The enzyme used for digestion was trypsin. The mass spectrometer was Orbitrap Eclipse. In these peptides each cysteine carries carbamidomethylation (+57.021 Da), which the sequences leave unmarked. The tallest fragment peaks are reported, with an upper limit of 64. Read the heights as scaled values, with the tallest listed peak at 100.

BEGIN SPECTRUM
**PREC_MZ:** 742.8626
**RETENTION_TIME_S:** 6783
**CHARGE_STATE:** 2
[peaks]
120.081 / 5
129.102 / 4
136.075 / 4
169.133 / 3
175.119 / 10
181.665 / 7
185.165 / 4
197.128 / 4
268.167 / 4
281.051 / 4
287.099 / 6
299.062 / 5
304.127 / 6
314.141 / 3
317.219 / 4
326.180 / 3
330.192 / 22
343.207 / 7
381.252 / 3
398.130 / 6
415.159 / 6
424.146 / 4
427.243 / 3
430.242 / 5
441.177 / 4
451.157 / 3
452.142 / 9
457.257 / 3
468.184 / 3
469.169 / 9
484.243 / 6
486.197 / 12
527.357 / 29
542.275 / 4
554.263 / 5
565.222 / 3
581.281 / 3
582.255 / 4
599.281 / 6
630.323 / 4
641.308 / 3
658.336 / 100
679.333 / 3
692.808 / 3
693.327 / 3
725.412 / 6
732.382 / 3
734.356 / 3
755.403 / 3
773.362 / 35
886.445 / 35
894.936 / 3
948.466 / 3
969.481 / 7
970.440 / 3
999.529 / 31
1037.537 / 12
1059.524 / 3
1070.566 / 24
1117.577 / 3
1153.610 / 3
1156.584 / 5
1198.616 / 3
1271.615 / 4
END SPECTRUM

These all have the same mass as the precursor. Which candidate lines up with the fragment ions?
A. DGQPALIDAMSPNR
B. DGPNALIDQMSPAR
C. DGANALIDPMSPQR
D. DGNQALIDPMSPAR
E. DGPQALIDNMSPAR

The answer is DGNQALIDPMSPAR, option D.

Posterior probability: 99%
Ion assignments: {"175.119": "y1", "343.207": "y3", "430.242": "y4", "658.336": "y6", "773.362": "y7", "886.445": "y8", "999.529": "y9", "1070.566": "y10", "1198.616": "y11", "287.099": "b3", "415.159": "b4", "486.197": "b5", "599.281": "b6", "326.180": "y3-NH3", "641.308": "y6-NH3", "398.130": "b4-NH3", "468.184": "b5-H2O", "469.169": "b5-NH3", "582.255": "b6-NH3", "734.356": "precursor-NH3 2+"}